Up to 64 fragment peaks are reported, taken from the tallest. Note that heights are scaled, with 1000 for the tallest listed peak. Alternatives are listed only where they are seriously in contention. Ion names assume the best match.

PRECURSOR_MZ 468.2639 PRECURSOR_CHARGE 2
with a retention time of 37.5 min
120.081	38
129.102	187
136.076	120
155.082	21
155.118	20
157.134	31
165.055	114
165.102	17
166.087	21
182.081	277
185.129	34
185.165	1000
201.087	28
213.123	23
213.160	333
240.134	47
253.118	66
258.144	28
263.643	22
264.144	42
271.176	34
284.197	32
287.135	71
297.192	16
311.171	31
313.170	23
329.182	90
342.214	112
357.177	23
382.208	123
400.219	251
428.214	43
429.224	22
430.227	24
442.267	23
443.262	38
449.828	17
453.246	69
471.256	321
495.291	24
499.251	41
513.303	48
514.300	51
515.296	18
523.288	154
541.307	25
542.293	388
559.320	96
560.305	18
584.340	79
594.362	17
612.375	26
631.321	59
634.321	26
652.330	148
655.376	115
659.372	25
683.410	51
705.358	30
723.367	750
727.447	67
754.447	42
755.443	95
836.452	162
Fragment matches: 182.081 is y1, 253.118 is y2, 523.288 is y5, 652.330 is y6, 723.367 is y7, 836.452 is y8, 213.160 is b2, 284.197 is b3, 612.375 is b6, 683.410 is b7, 754.447 is b8, 634.321 is y6-H2O, 705.358 is y7-H2O, 594.362 is b6-H2O, 185.165 is a2, 157.134 is internal LA-CO, 185.129 is internal LA, 201.087 is internal AE, 240.134 is internal EK-H2O, 258.144 is internal EK, 271.176 is internal KAA, 311.171 is internal AEK-H2O, 329.182 is internal AEK, 342.214 is internal KAAA, 400.219 is internal AEKA, 442.267 is internal LAEK, 136.076 is imm. Y
First choice: VLAEKAAAY
Assignment confidence: very high, 99%
Calculated mass: 934.5124 Da
Precursor mass error: +0.9 ppm
Cleavages seen: 7 of 8
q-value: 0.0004
Stretches of unproven order: K5-A6

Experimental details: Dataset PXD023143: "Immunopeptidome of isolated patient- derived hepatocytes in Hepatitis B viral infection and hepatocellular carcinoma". The sample was prepared from Homo sapiens. Recorded for this sample: extract: HLA-I bound peptides (immunoprecipitation). The workflow contained no protease digestion step. The mass spectrometer used was Orbitrap Fusion Lumos, with HCD as the fragmentation method.